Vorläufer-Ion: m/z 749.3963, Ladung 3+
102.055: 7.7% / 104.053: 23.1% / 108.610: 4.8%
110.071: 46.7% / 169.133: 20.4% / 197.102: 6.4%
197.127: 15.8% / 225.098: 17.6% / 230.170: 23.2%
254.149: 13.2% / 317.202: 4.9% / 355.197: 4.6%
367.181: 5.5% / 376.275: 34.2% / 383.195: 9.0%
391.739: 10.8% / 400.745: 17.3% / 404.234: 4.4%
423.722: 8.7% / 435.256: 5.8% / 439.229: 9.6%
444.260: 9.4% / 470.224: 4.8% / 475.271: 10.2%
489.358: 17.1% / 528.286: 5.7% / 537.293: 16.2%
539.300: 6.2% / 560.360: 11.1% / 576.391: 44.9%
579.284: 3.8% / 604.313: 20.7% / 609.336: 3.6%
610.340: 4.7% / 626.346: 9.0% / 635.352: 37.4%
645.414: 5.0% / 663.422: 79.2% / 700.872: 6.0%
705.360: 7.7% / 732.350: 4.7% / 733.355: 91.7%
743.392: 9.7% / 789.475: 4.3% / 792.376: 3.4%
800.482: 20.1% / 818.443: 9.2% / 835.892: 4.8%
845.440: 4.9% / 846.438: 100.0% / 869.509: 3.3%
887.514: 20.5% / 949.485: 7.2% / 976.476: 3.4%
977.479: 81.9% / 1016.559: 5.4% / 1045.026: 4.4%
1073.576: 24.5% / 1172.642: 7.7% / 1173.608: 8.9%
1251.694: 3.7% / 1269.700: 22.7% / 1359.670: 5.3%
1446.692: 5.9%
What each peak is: 376.275 is y1; 489.358 is y2; 576.391 is y3; 663.422 is y4; 800.482 is y5; 400.745 is y5++; 887.514 is y6; 444.260 is y6++; 1016.559 is y7; 1073.576 is y8; 537.293 is y8++; 1172.642 is y9; 1269.700 is y10; 635.352 is y10++; 700.872 is y11++; 317.202 is b1; 404.234 is b2; 475.271 is b3; 604.313 is b4; 733.355 is b5; 846.438 is b6; 977.479 is b7; 1173.608 is b9; 1359.670 is b11; 1446.692 is b12; 792.376 is b13++; 835.892 is b14++; 645.414 is y4-H2O; 391.739 is y5-H2O++; 869.509 is y6-H2O; 435.256 is y6-H2O++; 528.286 is y8-H2O++; 1251.694 is y10-H2O; 626.346 is y10-H2O++; 705.360 is a5; 818.443 is a6; 949.485 is a7; 743.392 is prec-H2O+++; 169.133 is int. PV-CO; 197.102 is int. SH-CO; 197.127 is int. PV; 225.098 is int. SH; 254.149 is int. PVG; 383.195 is int. PVGE; 470.224 is int. PVGES; 102.055 is imm. E; 104.053 is imm. M; 110.071 is imm. H; 230.170 is tag ion
Leading candidate: (+229.16)-SSAEELMPVGESHSSLK(+229.16)
Confidence: 0.99
Alternatives: n/a
Modified residues: a TMT 6/10/11-plex tag on the N-terminus and a TMT 6/10/11-plex tag on K17
Calculated monoisotopic mass: 2245.1666 Da
Mass error: +0.2 ppm
Species: Gallus gallus

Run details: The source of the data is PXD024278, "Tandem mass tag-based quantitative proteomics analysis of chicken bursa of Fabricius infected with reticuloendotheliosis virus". Species of origin: Gallus gallus. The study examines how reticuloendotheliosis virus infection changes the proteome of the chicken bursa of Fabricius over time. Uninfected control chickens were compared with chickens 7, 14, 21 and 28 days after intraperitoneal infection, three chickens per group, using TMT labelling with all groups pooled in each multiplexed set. The sample: strain: specific-pathogen-free chicken; material: bursa of Fabricius; fraction: 8. The proteins underwent trypsin digestion. For these measurements the instrument was Q Exactive Plus and fragmentation was done by HCD.